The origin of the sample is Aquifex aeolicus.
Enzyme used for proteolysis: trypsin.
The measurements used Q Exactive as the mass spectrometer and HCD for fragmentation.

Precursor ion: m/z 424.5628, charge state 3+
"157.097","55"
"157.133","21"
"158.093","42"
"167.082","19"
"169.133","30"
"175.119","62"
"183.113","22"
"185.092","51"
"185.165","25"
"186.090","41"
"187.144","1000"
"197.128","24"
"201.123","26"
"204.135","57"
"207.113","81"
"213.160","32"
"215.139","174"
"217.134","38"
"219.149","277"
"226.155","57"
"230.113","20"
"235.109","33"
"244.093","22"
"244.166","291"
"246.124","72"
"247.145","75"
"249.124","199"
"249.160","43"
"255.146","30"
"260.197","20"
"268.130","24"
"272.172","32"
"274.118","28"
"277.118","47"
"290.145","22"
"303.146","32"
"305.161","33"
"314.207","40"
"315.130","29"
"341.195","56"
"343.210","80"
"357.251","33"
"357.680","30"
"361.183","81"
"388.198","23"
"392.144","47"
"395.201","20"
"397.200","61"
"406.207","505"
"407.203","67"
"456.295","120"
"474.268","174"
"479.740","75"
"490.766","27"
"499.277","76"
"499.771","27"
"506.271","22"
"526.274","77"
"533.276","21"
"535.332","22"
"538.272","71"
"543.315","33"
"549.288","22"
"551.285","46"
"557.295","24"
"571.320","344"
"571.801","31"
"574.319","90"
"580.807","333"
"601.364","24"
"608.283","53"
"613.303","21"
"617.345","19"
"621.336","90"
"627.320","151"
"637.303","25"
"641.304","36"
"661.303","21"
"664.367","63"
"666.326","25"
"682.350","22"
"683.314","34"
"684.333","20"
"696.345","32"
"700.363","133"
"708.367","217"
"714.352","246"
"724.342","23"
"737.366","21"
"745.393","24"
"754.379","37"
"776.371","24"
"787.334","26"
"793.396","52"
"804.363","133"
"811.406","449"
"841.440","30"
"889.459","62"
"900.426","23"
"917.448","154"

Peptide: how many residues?
Residues: 12.

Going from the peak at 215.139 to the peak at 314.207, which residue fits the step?
The spacing comes out at 99.068. That corresponds to valine (V), residue mass 99.068.

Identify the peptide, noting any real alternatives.
TIVFPSTGQHGK
Est. probability: 0.99

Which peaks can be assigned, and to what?
204.135 = y2 | 341.195 = y3 | 526.274 = y5 | 627.320 = y6 | 714.352 = y7 | 357.680 = y7^2+ | 811.406 = y8 | 406.207 = y8^2+ | 479.740 = y9^2+ | 215.139 = b2 | 314.207 = b3 | 305.161 = y6-H2O^2+ | 696.345 = y7-H2O | 793.396 = y8-H2O | 397.200 = y8-H2O^2+ | 197.128 = b2-H2O | 187.144 = a2 | 608.283 = int. PSTGQH
Probable second peptide in the scan: LYRPSNGELPK, 3+, precursor 425.24. Ions: 244.166 = y2 | 357.251 = y3 | 543.315 = y5 | 617.345 = b5 | 841.440 = y8 | 917.448 = b8